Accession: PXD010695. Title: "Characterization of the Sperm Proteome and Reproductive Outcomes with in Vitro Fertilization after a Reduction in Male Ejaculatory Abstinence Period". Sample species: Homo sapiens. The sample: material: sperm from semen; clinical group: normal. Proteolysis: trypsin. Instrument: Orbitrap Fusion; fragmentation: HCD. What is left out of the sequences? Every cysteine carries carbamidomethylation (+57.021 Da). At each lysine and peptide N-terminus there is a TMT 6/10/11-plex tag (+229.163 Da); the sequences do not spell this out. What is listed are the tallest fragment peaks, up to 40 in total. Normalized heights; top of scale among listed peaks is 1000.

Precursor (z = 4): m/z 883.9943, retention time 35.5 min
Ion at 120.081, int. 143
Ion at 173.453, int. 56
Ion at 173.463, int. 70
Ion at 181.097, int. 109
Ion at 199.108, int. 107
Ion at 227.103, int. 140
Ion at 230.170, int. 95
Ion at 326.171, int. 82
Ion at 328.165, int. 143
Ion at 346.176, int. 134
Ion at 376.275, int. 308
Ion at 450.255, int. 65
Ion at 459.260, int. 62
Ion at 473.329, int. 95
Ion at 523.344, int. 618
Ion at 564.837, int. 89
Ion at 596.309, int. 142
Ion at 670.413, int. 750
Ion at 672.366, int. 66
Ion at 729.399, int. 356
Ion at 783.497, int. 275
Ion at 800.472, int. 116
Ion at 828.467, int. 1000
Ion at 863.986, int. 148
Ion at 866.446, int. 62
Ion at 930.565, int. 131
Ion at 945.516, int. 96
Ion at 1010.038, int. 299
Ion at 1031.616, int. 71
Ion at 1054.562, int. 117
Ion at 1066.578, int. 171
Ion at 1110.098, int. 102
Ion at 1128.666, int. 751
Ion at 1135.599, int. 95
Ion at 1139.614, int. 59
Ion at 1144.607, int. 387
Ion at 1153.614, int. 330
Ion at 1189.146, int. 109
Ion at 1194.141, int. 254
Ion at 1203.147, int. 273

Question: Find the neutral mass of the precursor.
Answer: The calculation (m/z − 1.00728) × 4 returns 3531.948 Da.

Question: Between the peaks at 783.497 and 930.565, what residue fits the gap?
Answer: The peaks are 147.068 apart, matching phenylalanine (F) with residue mass 147.068.

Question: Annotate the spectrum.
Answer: y(1) +K = 376.275 | y(2) +F = 523.344 | y(3) +F = 670.413 | y(4) +L = 783.497 | y(5) +F = 930.565 | y(6) +T = 1031.616 | y(7) +P = 1128.666 | y(7)(2+) = 564.837 | b(5) = 729.399 | b(6) +V = 828.467 | b(8) +PE = 1054.562 | b(12)(2+) = 863.986 | b(13)(2+) +Y = 945.516 | b(14)(2+) +E = 1010.038 | b(15)(2+) +I = 1066.578 | b(16)(2+) +S = 1110.098 | b(18)(2+) +SV = 1203.147 | b(17)-18(2+) = 1144.607 | b(18)-18(2+) = 1194.141 | a(6) = 800.472 | int PT-18 = 181.097 | int PT = 199.108 | int PE = 227.103 | int VPE = 326.171 | int PTF-18 = 328.165 | int PTF = 346.176 | int PTFL = 459.260 | imm(F) = 120.081 | tag ion = 230.170

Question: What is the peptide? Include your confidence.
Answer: LEAEGVPEVSEKYEISSVPTFLFFK - high

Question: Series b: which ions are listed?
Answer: b5, b6, b8, b12, b13, b14, b15, b16 and b18.

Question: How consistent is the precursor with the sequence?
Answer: Using the theoretical m/z of 883.9913, one obtains an error of +3.4 ppm.